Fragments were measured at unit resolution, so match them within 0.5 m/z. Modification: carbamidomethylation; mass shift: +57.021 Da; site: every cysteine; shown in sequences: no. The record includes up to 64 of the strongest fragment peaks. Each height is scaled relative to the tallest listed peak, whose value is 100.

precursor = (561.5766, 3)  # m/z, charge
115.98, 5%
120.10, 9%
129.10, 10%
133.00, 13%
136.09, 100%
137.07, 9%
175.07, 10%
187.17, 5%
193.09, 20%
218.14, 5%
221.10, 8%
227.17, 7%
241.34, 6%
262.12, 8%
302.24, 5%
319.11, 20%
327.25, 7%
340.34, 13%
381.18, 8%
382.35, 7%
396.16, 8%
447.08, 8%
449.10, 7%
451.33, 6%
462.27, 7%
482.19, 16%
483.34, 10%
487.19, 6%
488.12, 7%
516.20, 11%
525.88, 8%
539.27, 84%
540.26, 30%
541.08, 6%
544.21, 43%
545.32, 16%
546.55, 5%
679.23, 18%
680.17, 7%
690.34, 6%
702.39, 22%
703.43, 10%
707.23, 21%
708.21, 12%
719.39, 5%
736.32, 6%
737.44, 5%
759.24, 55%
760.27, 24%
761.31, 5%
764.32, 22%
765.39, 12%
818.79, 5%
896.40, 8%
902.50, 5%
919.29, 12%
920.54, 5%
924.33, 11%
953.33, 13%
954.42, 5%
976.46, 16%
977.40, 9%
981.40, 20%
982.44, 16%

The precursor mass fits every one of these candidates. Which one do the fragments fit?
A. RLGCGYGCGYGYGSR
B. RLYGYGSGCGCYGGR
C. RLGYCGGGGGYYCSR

A fits best.

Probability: 99%
Fragment annotation:
- 175.07: y1
- 262.12: y2
- 319.11: y3
- 482.19: y4
- 539.27: y5
- 759.24: y7
- 919.29: y8
- 976.46: y9
- 327.25: b3
- 487.19: b4
- 544.21: b5
- 764.32: b7
- 924.33: b8
- 981.40: b9
- 690.34: b6-NH3
- 129.10: a1
- 516.20: a5
- 679.23: y12++ or a6
- 702.39: y6 or b13-H2O++
- 707.23: y13++ or b6
- 136.09: immonium Y
- 540.26: y5 isotope
- 545.32: b5 isotope
- 760.27: y7 isotope
- 765.39: b7 isotope
- 977.40: y9 isotope
- 982.44: b9 isotope